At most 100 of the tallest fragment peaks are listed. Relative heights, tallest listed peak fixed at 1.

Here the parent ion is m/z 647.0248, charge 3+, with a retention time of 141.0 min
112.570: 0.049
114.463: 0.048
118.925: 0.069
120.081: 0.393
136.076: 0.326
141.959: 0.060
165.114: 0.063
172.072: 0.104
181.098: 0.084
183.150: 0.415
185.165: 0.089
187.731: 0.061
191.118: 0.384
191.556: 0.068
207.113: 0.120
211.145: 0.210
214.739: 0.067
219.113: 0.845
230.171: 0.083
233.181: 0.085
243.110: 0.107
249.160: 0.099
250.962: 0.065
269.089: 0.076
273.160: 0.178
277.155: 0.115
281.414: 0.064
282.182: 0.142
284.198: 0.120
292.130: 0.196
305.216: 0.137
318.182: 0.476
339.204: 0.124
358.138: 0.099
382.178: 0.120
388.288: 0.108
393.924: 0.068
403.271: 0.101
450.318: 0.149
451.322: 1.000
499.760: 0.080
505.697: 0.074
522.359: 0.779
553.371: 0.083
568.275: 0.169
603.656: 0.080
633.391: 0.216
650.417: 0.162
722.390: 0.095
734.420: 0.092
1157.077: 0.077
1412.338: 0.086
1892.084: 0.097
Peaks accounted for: 451.322 is y1, 522.359 is y2, 650.417 is y3, 219.113 is b2, 318.182 is b3, 722.390 is b6, 633.391 is y3-NH3, 191.118 is a2, 172.072 is internal GN, 183.150 is internal PL-CO, 211.145 is internal PL, 243.110 is internal AGN, 249.160 is internal LY-CO, 277.155 is internal LY, 282.182 is internal PLA, 284.198 is internal AVL, 292.130 is internal YQ, 339.204 is internal QPL, 358.138 is internal NDQ, 568.275 is internal PLAGND, 120.081 is imm. F, 136.076 is imm. Y, 305.216 is whole tag
Top candidate: FAVLYQPLAGNDQAK[+304.2071]
ID confidence: highly likely
PTMs: a TMTpro tag on K15
Chemical formula: C83[13C]7H140N20[15N]2O25
Calculated monoisotopic mass: 1938.0536 Da
Mass error: -0.5 ppm
Explained intensity: 73%
Protein: Receptor-type tyrosine-protein phosphatase zeta (Ptprz1, B9EKR1)
Protein positions: 346-360
Protein's organism: Mus musculus
Order not shown by the fragments: F1-A2, L4-Q6, P7-D12

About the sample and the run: Organism: Mus musculus. Experimental condition: strain: Ts65Dn x B6C3F1 offspring; material: cerebral cortex synaptic fraction; extract: Triton-insoluble synaptic fraction. Enzyme used for proteolysis: trypsin. The instrument was Orbitrap Fusion.